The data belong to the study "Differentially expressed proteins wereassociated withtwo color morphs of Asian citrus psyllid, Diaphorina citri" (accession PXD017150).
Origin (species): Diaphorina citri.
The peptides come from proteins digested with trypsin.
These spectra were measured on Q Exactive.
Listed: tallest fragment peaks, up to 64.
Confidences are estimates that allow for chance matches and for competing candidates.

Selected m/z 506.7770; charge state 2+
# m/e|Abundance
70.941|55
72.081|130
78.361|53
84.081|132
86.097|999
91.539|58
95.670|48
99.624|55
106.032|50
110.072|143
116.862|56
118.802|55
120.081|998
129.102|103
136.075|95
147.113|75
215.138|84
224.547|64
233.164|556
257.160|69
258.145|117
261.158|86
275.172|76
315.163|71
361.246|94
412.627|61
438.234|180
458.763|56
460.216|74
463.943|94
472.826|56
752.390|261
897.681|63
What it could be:
1) LFGGTVYQK (fairly high, 95%)
Formula: C48H73N11O13
Precursor mass error: +0.5 ppm
Explained intensity: 76%
Bonds covered: 4 of 8
Observed mass: 1011.539 Da
Interpreted peaks:
147.113  y1
275.172  y2
438.234  y3
752.390  y7
261.158  b2
129.102  y1-H2O
257.160  y2-H2O
258.145  y2-NH3
233.164  a2
315.163  int GGTV
72.081  immonium V
84.081  immonium K-NH3
86.097  immonium L/I
120.081  immonium F
136.075  immonium Y